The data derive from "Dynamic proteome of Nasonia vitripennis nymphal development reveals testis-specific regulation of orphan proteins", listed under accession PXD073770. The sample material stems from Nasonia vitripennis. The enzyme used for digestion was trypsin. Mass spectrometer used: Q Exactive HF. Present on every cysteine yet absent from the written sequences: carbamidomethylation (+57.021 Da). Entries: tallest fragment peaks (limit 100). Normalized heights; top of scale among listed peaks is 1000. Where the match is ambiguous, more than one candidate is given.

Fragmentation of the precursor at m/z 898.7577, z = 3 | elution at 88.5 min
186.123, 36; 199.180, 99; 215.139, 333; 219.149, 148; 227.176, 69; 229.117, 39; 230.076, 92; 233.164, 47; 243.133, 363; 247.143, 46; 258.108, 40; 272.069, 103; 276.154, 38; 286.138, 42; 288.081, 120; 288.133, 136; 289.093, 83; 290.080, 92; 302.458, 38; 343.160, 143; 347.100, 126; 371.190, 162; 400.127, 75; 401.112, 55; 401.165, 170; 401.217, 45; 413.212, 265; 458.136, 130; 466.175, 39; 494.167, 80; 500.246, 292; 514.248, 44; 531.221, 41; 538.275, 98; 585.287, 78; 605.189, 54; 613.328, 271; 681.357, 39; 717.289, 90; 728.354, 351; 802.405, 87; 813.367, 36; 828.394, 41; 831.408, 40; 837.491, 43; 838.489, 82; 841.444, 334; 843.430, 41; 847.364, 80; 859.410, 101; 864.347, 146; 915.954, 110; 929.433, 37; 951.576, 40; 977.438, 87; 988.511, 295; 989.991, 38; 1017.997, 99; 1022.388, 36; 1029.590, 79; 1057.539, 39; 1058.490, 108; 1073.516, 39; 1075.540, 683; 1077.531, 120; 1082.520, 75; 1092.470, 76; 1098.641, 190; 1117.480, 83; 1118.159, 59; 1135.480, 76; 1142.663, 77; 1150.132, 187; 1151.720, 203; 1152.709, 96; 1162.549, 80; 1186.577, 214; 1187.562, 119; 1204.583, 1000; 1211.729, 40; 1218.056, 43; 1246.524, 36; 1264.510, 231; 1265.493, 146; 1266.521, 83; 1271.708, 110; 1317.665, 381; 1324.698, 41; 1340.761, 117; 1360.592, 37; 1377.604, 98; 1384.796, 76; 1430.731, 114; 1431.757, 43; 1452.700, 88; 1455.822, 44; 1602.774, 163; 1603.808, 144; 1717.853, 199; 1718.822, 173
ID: IEQCEGFIDGDLIESFLDLSHEK - very high
Modified residues: only the fixed ones; Molecular formula: C118H180N28O42S; Bonds covered: 19 of 22; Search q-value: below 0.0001; Protein's organism: Nasonia vitripennis; Observed mass: 2693.251 Da; Order not fixed by the main ion series: I1-E2, G10-D11, E22-K23
Annotation: {"y10": 1204.58, "y9": 1075.54, "y11": 1317.67, "b2": 243.13, "y6": 728.35, "y7": 841.44, "a2": 215.14, "y8": 988.51, "y4": 500.25, "y5": 613.33, "y3": 413.21, "b11": 1264.51, "y10-H2O": 1186.58, "y15": 1717.85, "IDGD internal": 401.17, "y14": 1602.77, "b3": 371.19, "b7": 864.35, "CEG internal": 347.10, "DGD internal": 288.08, "y10-NH3": 1187.56, "y12": 1430.73, "y16++": 915.95, "CE-H2O internal": 272.07, "y15++": 859.41, "y18++": 1018.00, "LI-CO internal": 199.18, "b12": 1377.60, "y9++": 538.28, "CE internal": 290.08, "b6": 717.29, "b8": 977.44, "y20++": 1162.55, "CEGF internal": 494.17, "b9": 1092.47, "y19++": 1082.52, "LI internal": 227.18, "y21-NH3++": 1218.06, "IDG internal": 286.14, "b4": 531.22, "EQ internal": 258.11, "ID internal": 229.12, "y9-H2O": 1057.54, "y19-H2O++": 1073.52, "y2": 276.15, "b12-NH3": 1360.59, "b11-H2O": 1246.52}